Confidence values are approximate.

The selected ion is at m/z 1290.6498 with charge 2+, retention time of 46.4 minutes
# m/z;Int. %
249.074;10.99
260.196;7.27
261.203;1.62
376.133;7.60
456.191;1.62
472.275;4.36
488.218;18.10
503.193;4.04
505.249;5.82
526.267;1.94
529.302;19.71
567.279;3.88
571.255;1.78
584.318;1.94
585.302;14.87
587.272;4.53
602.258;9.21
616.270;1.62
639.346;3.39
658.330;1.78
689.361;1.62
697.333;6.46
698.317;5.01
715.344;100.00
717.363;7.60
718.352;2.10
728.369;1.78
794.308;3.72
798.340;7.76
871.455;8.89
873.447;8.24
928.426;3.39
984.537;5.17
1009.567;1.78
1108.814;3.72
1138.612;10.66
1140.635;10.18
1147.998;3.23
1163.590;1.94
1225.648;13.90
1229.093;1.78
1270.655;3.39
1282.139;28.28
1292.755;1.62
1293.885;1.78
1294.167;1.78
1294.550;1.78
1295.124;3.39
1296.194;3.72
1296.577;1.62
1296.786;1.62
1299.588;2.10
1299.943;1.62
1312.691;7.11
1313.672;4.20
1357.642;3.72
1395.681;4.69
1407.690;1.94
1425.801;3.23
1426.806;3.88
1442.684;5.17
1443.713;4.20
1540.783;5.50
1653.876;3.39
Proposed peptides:
1) MGGEIQVPDLDISSPGINVEGPDIK (confident, 99%)
Mods: none; Precursor error: +2.4 ppm; Backbone bonds with an ion: 14 of 24; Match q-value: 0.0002; Precursor neutral mass: 2579.285 Da; Order not fixed by the main ion series: M1-I5, P8-D9, D11-I12, P15-G16, N18-V19, P22-D23, I24-K25
Annotation:
260.196	y2
472.275	y4
488.218	b5
529.302	y5
616.270	b6
658.330	y6
697.333	b7-H2O
698.317	b7-NH3
715.344	b7
871.455	y8
984.537	y9
1138.612	y11
1225.648	y12
1282.139	p-NH3++
1312.691	y13
1442.684	b14
1540.783	y15
1653.876	y16

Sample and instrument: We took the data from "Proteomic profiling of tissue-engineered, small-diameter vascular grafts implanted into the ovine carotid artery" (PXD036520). The origin of the sample is Ovis aries. The peptides come from proteins digested with trypsin. The measurements were made on timsTOF Pro.